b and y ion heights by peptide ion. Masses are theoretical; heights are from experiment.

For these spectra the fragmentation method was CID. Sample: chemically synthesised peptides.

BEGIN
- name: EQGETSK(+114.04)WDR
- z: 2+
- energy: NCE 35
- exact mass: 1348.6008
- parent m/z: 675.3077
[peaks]
(1220.565, 2) (y9)
(1175.496, 19) (b9)
(1092.507, 62) (y8)
(1060.469, 10) (b8)
(1035.485, 8) (y7)
(906.443, 100) (y6)
(874.390, 10) (b7)
(805.395, 73) (y5)
(718.363, 35) (y4)
(632.252, 9) (b6)
(610.786, 68) (y9++)
(588.252, 6) (b9++)
(546.757, 45) (y8++)
(545.220, 10) (b5)
(518.246, 42) (y7++)
(476.225, 80) (y3)
(453.725, 5) (y6++)
(444.173, 4) (b4)
(403.201, 3) (y5++)
(315.130, 2) (b3)
(290.146, 22) (y2)
(258.108, 16) (b2)
END

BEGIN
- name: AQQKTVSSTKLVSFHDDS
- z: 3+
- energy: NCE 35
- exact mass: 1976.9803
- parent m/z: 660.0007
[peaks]
(1059.579, 8) (b10)
(1047.510, 6) (y9)
(953.979, 4) (y17++)
(936.976, 10) (b17++)
(931.484, 14) (b9)
(919.416, 39) (y8)
(889.950, 39) (y16++)
(879.463, 27) (b16++)
(830.437, 10) (b8)
(825.920, 20) (y15++)
(821.949, 35) (b15++)
(806.332, 51) (y7)
(761.873, 45) (y14++)
(753.420, 22) (b14++)
(743.405, 14) (b7)
(711.349, 8) (y13++)
(707.263, 39) (y6)
(679.886, 10) (b13++)
(636.370, 31) (b12++)
(620.231, 24) (y5)
(618.299, 8) (y11++)
(586.835, 100) (b11++)
(574.783, 24) (y10++)
(557.304, 26) (b5)
(530.293, 14) (b10++)
(524.259, 10) (y9++)
(473.163, 22) (y4)
(466.246, 2) (b9++)
(460.211, 6) (y8++)
(456.257, 6) (b4)
(415.722, 2) (b8++)
(372.206, 4) (b7++)
(354.135, 4) (y6++)
(336.104, 4) (y3)
(328.162, 8) (b3)
(310.619, 2) (y5++)
(200.103, 8) (b2)
END

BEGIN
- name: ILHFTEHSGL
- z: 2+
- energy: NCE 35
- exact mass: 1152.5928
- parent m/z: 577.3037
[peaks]
(927.432, 12) (y8)
(878.452, 8) (b7)
(790.373, 21) (y7)
(741.393, 4) (b6)
(643.305, 8) (y6)
(612.350, 2) (b5)
(542.257, 4) (y5)
(520.762, 17) (y9++)
(511.303, 13) (b4)
(483.246, 15) (b8++)
(464.220, 100) (y8++)
(439.730, 6) (b7++)
(413.214, 4) (y4)
(395.690, 1) (y7++)
(364.234, 13) (b3)
(276.155, 3) (y3)
(227.175, 2) (b2)
END

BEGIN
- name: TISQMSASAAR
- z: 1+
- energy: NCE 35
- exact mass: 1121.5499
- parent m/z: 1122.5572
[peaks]
(1021.510, 100) (y10)
(948.445, 27) (b10)
(908.425, 89) (y9)
(877.408, 49) (b9)
(821.393, 66) (y8)
(806.371, 43) (b8)
(719.339, 74) (b7)
(693.335, 93) (y7)
(648.302, 33) (b6)
(562.294, 76) (y6)
(561.270, 61) (b5)
(475.262, 50) (y5)
(430.230, 18) (b4)
(404.225, 32) (y4)
(317.193, 7) (y3)
END

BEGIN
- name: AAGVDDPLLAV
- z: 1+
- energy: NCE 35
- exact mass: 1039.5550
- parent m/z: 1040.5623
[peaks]
(923.483, 99) (b10)
(898.488, 5) (y9)
(852.446, 100) (b9)
(739.362, 15) (b8)
(627.371, 2) (y6)
(529.225, 2) (b6)
(512.344, 13) (y5)
END

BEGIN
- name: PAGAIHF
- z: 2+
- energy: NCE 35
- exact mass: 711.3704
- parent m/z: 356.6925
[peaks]
(615.325, 30) (y6)
(547.299, 31) (b6)
(544.288, 80) (y5)
(487.266, 2) (y4)
(416.229, 5) (y3)
(410.240, 25) (b5)
(308.166, 3) (y6++)
(303.145, 10) (y2)
(297.156, 12) (b4)
(274.153, 100) (b6++)
(244.137, 2) (y4++)
(226.119, 5) (b3)
(169.097, 24) (b2)
(166.086, 31) (y1)
END

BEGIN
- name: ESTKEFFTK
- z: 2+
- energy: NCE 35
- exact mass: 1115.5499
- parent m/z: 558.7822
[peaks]
(987.515, 2) (y8)
(970.452, 9) (b8)
(900.483, 5) (y7)
(869.404, 4) (b7)
(799.435, 10) (y6)
(722.336, 2) (b6)
(671.340, 24) (y5)
(575.267, 3) (b5)
(542.297, 23) (y4)
(494.261, 100) (y8++)
(485.729, 5) (b8++)
(450.745, 11) (y7++)
(446.225, 3) (b4)
(400.221, 6) (y6++)
(395.229, 8) (y3)
(248.160, 9) (y2)
END

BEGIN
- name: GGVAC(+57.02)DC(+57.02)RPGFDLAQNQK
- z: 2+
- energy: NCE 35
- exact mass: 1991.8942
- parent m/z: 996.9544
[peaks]
(1846.796, 5) (b17)
(1718.737, 15) (b16)
(1604.694, 24) (b15)
(1548.722, 5) (y13)
(1476.636, 34) (b14)
(1433.695, 41) (y12)
(1405.599, 24) (b13)
(1292.515, 100) (b12)
(1273.665, 12) (y11)
(1177.488, 17) (b11)
(1117.564, 31) (y10)
(1030.419, 5) (b10)
(1020.511, 3) (y9)
(973.398, 14) (b9)
(968.444, 17) (y17++)
(963.489, 12) (y8)
(939.933, 7) (y16++)
(923.902, 14) (b17++)
(890.399, 53) (y15++)
(876.345, 58) (b8)
(859.872, 14) (b16++)
(854.880, 7) (y14++)
(816.421, 14) (y7)
(802.851, 7) (b15++)
(774.865, 12) (y13++)
(738.822, 5) (b14++)
(720.244, 10) (b7)
(717.351, 63) (y12++)
(703.303, 7) (b13++)
(701.394, 64) (y6)
(637.336, 8) (y11++)
(589.247, 7) (b11++)
(588.310, 15) (y5)
(560.213, 15) (b6)
(559.285, 3) (y10++)
(517.273, 7) (y4)
(515.713, 3) (b10++)
(510.759, 3) (y9++)
(487.203, 3) (b9++)
(445.186, 3) (b5)
(389.214, 14) (y3)
END

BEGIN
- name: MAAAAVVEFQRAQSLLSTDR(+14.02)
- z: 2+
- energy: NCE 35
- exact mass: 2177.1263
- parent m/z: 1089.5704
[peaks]
(1990.006, 100) (b19)
(1874.979, 2) (b18)
(1773.932, 7) (b17)
(1686.900, 17) (b16)
(1573.816, 11) (b15)
(1460.731, 6) (b14)
(1435.765, 2) (y12)
(1373.699, 18) (b13)
(1245.641, 13) (b12)
(1174.604, 13) (b11)
(1160.638, 1) (y10)
(1024.050, 4) (y19++)
(1018.503, 4) (b10)
(1004.537, 31) (y9)
(988.532, 7) (y18++)
(953.013, 6) (y17++)
(933.500, 10) (y8)
(917.495, 5) (y16++)
(890.444, 4) (b9)
(881.976, 4) (y15++)
(843.953, 1) (b16++)
(832.442, 6) (y14++)
(805.441, 9) (y7)
(787.411, 6) (b15++)
(782.908, 2) (y13++)
(743.376, 4) (b8)
(730.869, 2) (b14++)
(718.409, 35) (y6)
(644.852, 4) (y11++)
(614.333, 7) (b7)
(605.325, 7) (y5)
(587.805, 6) (b11++)
(580.823, 1) (y10++)
(515.265, 8) (b6)
(492.241, 7) (y4)
(416.196, 8) (b5)
(345.159, 3) (b4)
END

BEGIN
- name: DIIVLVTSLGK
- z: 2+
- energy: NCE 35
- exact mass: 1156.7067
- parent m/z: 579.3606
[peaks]
(1011.608, 12) (b10)
(954.587, 9) (b9)
(929.603, 91) (y9)
(841.503, 7) (b8)
(816.519, 100) (y8)
(754.471, 65) (b7)
(717.451, 90) (y7)
(653.423, 45) (b6)
(604.366, 73) (y6)
(554.355, 64) (b5)
(505.298, 48) (y5)
(465.305, 31) (y9++)
(441.271, 56) (b4)
(404.250, 81) (y4)
(342.202, 50) (b3)
(317.218, 16) (y3)
(229.118, 39) (b2)
(204.134, 12) (y2)
END

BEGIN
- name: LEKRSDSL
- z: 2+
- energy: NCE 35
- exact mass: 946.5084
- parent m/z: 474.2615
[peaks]
(834.432, 9) (y7)
(816.421, 5) (b7)
(729.389, 23) (b6)
(705.389, 58) (y6)
(577.294, 14) (y5)
(527.330, 5) (b4)
(421.193, 7) (y4)
(417.719, 95) (y7++)
(408.714, 47) (b7++)
(371.229, 5) (b3)
(365.198, 44) (b6++)
(353.198, 100) (y6++)
(243.134, 23) (b2)
(219.134, 16) (y2)
END